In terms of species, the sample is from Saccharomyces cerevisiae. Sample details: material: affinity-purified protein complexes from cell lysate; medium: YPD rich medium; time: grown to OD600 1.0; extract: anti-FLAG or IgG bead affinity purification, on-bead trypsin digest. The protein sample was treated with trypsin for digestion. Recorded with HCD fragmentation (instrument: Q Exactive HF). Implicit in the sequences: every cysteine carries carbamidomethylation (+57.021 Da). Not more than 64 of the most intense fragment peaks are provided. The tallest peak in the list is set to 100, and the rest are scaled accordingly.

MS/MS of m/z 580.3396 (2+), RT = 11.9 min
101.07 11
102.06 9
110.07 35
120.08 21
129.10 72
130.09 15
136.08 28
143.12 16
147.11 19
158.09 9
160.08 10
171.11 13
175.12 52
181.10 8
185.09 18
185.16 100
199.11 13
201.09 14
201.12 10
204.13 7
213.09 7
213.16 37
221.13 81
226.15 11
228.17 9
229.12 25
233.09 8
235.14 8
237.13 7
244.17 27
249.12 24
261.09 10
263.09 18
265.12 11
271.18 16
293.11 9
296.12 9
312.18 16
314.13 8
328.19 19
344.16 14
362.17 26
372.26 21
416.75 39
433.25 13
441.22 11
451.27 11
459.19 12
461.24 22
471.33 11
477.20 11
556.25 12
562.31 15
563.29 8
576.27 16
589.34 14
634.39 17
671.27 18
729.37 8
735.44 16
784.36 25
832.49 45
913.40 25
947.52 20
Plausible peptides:
* VLDPTYVKPK [99%]
PTMs: none
Molecular formula: C55H90N12O15
Error: -0.2 ppm
Intensity explained: 47%
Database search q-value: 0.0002
From protein: Nuclear segregation protein BFR1 (BFR1, P38934)
Protein positions: 298-307
Taxon: Saccharomyces cerevisiae
Fragment matches: y1 147.11, y2 244.17, y3 372.26, y4 471.33, y5 634.39, y6 735.44, y7 832.49, y7²⁺ 416.75, y8 947.52, b2 213.16, b3 328.19, y1-H2O 129.10, y1-NH3 130.09, y2-H2O 226.15, a2 185.16, DPT-H2O internal 296.12, DPT internal 314.13, PTY-H2O internal 344.16, PTY internal 362.17, PTYV internal 461.24, DPTY internal 477.20, PTYVK internal 589.34, immonium Y 136.08